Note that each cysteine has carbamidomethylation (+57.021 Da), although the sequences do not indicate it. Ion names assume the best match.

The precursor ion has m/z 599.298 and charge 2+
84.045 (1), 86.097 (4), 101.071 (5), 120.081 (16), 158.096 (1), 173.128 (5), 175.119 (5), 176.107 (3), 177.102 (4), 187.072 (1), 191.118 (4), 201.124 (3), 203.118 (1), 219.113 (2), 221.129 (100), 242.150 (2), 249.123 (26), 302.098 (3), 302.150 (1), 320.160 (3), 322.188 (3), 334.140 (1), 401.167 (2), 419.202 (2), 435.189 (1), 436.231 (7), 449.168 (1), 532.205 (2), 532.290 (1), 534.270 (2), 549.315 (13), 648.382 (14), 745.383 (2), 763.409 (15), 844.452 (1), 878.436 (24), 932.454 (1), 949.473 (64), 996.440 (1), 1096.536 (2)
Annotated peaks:
* 175.119 = y1+ +R
* 322.188 = y2+ +F
* 436.231 = y3+ +N
* 549.315 = y4+ +I
* 648.382 = y5+ +V
* 763.409 = y6+ +D
* 878.436 = y7+ +D
* 949.473 = y8+ +A
* 1096.536 = y9+ +F
* 249.123 = b2+ +TF
* 320.160 = b3+ +A
* 435.189 = b4+ +D
* 419.202 = y3-NH3+
* 532.290 = y4-NH3+
* 932.454 = y8-NH3+
* 302.150 = b3-H2O+
* 532.205 = b5-H2O+
* 221.129 = a2+
* 187.072 = int. AD
* 191.118 = int. FA-CO
* 219.113 = int. FA
* 302.098 = int. ADD
* 334.140 = int. FAD
* 401.167 = int. ADDV
* 449.168 = int. FADD
* 86.097 = L/I immonium
* 120.081 = F immonium
Top hit: TFADDVINFR (prob. 99%)
Modifications: none | Molecular formula: C54H80N14O17 | Monoisotopic mass: 1196.5826 Da | Explained intensity: 91% | Bonds covered: 9 of 9 | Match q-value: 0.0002

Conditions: The sample was obtained from Methylocystis hydrogenophila. Digestion protease: trypsin. What were the spectra measured on? Q Exactive.